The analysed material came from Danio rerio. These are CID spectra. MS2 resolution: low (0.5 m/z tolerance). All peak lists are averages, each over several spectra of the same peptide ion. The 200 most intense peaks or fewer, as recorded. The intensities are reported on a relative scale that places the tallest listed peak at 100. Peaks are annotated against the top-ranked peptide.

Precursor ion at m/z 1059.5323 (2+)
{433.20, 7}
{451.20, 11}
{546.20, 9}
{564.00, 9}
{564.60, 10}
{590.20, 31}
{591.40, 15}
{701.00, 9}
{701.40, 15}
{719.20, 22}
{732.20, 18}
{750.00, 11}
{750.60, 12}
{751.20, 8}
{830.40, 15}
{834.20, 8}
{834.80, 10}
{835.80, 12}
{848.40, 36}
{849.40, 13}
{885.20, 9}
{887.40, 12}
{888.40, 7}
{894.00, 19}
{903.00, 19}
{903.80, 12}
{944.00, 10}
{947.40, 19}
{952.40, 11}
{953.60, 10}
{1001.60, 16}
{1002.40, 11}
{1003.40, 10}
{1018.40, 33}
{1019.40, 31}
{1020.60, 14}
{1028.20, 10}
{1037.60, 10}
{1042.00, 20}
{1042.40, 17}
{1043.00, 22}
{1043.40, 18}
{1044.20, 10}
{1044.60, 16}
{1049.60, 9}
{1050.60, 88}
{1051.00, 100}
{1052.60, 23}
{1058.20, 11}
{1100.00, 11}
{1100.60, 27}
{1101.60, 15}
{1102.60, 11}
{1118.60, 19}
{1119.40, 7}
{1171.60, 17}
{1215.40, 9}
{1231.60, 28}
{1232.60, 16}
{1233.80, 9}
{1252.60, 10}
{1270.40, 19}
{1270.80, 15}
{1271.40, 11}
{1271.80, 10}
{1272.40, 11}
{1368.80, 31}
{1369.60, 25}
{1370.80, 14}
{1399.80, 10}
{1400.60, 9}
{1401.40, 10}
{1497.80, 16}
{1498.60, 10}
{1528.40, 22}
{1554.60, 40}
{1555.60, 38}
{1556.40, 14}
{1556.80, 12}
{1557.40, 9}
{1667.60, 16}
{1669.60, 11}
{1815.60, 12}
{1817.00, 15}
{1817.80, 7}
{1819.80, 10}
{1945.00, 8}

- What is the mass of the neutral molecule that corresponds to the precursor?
  2117.050 Da, obtained as 2 × (m/z − 1.00728).

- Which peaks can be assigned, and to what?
  590.20 is y5, 719.20 is y6 +E, 848.40 is y7 +E, 947.40 is y8 +V, 1018.40 is y9 +A, 1231.60 is y11 +NV, 1368.80 is y12 +H, 1497.80 is y13 +E, 1554.60 is y14 +G, 1667.60 is y15 +L, 903.00 is y16 2+ +H, 952.40 is y17 2+ +V, 451.20 is b4, 887.40 is b8, 1001.60 is b9 +N, 1100.60 is b10 +V, 1171.60 is b11 +A, 1270.80 is b12 +V, 1399.80 is b13 +E, 433.20 is b4-H2O, 546.20 is b5-H2O, 732.20 is b7-H2O, 1252.60 is b12-H2O, 1050.60 is prec-H2O 2+, 849.40 is y7 isotope, 888.40 is b8 isotope, 1002.40 is b9 isotope, 1101.60 is b10 isotope, 1232.60 is y11 isotope, 1555.60 is y14 isotope

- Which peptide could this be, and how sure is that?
  LTVHLGEHNVAVEEGTEQR (99%)

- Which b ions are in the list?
  b4, b8, b9, b10, b11, b12 and b13.

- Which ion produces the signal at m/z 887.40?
  m/z 887.40: b8, the first 8 residues (LTVHLGEH), charge 1+.